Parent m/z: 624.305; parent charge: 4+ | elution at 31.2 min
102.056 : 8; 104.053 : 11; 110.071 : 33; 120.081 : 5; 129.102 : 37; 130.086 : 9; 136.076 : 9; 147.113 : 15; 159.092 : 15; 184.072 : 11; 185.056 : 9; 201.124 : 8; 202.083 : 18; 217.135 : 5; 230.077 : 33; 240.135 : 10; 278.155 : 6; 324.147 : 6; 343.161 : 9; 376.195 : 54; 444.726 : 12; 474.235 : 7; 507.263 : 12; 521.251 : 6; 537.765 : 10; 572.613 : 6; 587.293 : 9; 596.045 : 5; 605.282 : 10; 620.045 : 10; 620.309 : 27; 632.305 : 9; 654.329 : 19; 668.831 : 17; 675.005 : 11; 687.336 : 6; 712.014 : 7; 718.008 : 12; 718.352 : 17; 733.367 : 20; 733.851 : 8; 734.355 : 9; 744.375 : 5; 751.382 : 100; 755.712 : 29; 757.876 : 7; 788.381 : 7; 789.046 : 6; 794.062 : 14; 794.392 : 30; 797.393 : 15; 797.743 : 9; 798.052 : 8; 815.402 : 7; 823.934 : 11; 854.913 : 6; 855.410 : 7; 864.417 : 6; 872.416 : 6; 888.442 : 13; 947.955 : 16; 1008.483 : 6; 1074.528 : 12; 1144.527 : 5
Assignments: {"y1": 147.113, "y2": 278.155, "y4": 507.263, "y5": 654.329, "y6": 751.382, "y6++": 376.195, "y7": 888.442, "y7++": 444.726, "y8": 1074.528, "y8++": 537.765, "y9++": 587.293, "y10++": 668.831, "y12++": 797.393, "y13++": 854.913, "y14++": 947.955, "y14+++": 632.305, "y15+++": 675.005, "y16+++": 718.008, "y17+++": 755.712, "y18+++": 794.062, "b2": 230.077, "b3": 343.161, "b11+++": 474.235, "b13++": 872.416, "y1-H2O": 129.102, "y1-NH3": 130.086, "y6-H2O": 733.367, "y6-NH3": 734.355, "a2": 202.083, "parent-NH3++++": 620.045, "int. WH": 324.147, "imm E": 102.056, "imm M": 104.053, "imm H": 110.071, "imm F": 120.081, "imm Y": 136.076, "imm W": 159.092, "y18+++ M+1": 794.392, "y13++ M+1": 855.410}
First choice: NDLEKWDKEYVWHPFTQMK
Reliability: 99%
Modifications: none
Chemical formula: C116H164N28O32S
Calculated mass: 2493.1787 Da
Matched intensity: 76%
Cleavages seen: 16 of 18
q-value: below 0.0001
Protein match: Adenosylmethionine-8-amino-7-oxononanoate aminotransferase (bioA, Q6LYX0)
Taxon: Methanococcus maripaludis
Neutral mass: 2493.191 Da
Order not fixed by the main ion series: K8-E9, T16-Q17

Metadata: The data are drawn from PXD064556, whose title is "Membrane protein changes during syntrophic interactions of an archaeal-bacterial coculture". The study covers Nitratidesulfovibrio vulgaris str. Hildenborough and Methanococcus maripaludis S2. Proteolysis: trypsin. The spectra come from Orbitrap Exploris 480, and fragmentation was by HCD.